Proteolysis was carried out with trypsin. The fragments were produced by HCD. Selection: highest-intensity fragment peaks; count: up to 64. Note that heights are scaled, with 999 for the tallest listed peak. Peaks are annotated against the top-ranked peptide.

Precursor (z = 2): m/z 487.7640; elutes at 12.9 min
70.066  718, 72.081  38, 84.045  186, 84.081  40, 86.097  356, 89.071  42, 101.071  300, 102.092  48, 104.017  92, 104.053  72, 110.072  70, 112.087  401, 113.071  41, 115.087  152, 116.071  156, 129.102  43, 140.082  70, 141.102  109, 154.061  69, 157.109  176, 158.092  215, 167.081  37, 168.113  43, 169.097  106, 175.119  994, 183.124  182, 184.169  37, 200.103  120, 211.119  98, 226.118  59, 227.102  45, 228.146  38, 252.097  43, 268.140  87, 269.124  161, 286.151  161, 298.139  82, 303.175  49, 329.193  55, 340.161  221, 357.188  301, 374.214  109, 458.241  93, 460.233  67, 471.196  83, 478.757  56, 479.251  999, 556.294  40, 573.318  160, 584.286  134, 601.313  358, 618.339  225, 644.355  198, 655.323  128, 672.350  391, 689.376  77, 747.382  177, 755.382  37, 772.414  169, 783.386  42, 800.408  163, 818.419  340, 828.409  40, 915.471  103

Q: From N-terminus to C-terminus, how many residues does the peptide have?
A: The peptide is 8 residues long.

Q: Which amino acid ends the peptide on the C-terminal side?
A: Arginine, written R.

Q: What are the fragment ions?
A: 84.045 [immonium E-H2O], 86.097 [immonium L/I], 101.071 [immonium Q], 104.053 [immonium M], 112.087 [immonium R-NH3], 157.109 [y1-H2O], 158.092 [y1-NH3], 175.119 [y1], 200.103 [int(AQ)], 211.119 [b2-NH3], 228.146 [b2], 286.151 [y2-NH3], 303.175 [y2], 329.193 [a3], 340.161 [b3-NH3], 357.188 [b3], 374.214 [y3], 478.757 [prec-H2O++], 479.251 [prec-NH3++], 573.318 [a5], 584.286 [b5-NH3], 601.313 [b5], 618.339 [y5], 644.355 [a6], 655.323 [b6-NH3], 672.350 [b6], 747.382 [y6], 772.414 [a7], 783.386 [b7-NH3], 800.408 [b7], 818.419 [y7]

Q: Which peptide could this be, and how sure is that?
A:
- RAEMLAQR (firm)

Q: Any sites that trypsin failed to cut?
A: Missed cleavage count: 1; located after R1.